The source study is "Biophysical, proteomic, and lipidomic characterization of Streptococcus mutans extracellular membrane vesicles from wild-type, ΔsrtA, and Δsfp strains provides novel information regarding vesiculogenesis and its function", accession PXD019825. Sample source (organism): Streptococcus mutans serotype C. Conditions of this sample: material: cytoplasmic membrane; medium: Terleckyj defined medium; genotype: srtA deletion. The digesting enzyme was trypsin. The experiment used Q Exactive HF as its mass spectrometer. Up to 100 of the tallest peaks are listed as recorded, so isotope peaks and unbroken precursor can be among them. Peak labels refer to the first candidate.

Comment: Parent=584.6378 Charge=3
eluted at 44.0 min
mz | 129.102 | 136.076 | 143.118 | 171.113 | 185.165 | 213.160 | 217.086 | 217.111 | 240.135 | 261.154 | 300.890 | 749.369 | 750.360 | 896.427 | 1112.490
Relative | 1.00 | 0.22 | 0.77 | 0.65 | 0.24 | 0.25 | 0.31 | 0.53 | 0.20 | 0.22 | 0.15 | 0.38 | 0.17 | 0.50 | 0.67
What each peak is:
261.154: y2 +NK
749.369: y7
896.427: y8 +F
1112.490: y10 +SE
171.113: b2 +VA
129.102: y1-H2O
143.118: a2
185.165: internal IV-CO
213.160: internal IV
Interpretation: VAIVEKSEFGGTC(+57.02)LNK (90%)
PTMs: carbamidomethylation on C13
Share of listed intensity explained: 75%
Bonds covered: 5 of 15
Neutral mass: 1750.892 Da
Order taken from the database: V1-A2, I3-K6, S7-E8, G10-L14, N15-K16